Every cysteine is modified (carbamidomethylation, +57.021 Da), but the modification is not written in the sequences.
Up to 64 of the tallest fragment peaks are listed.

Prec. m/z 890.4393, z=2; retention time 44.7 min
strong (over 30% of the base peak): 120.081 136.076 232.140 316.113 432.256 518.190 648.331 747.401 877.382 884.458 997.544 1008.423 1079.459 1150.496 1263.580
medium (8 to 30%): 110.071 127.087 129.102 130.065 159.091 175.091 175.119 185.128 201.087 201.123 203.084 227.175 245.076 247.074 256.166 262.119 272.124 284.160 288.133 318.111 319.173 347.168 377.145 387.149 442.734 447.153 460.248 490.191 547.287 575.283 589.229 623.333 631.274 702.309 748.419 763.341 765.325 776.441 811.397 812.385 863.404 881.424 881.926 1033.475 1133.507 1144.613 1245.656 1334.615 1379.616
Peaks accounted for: y(1) 175.119; y(2) 232.140; y(3) 319.173; y(4) 432.256; y(5) 547.287; y(6) 648.331; y(7) 747.401; y(8) 884.458; y(8)++ 442.734; y(9) 997.544; y(10) 1144.613; y(11) 1245.656; y(11)++ 623.333; y(14)++ 811.397; b(9) 1033.475; b(3)-H2O 288.133; b(5)-NH3 518.190; b(7)-H2O 765.325; precursor-H2O++ 881.424; precursor-NH3++ 881.926; int(VT) 201.123; int(FN) 262.119; int(FND) 377.145; imm(H) 110.071; imm(F) 120.081
Candidate: ASFNDTFIHVTDLSGR
Estimated confidence: very high, 99%
Also possible: none
Modified residues: none | Molecular formula: C78H118N22O26 | Error: +3.0 ppm | Backbone bonds with an ion: 12 of 15 | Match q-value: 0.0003 | Precursor neutral mass: 1778.864 Da | Order taken from the database: A1-S2, F3-D5

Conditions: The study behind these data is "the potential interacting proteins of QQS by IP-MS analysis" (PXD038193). The sample comes from Arabidopsis thaliana. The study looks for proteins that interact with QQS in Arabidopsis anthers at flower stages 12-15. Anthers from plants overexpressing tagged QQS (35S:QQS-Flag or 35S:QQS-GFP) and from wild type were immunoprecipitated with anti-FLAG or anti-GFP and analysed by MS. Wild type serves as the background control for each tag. Anthers at flower stages 12-15 were collected; proteins were immunoprecipitated via the FLAG or GFP tag and analysed by LC-MS/MS on an LTQ instrument. Recorded for this sample: material: anthers; time: flower stage 12-15; genotype: wild type; extract: anti-FLAG immunoprecipitation. Protein cleavage by trypsin. Mass spectrometer: LTQ. Fragmentation method: HCD.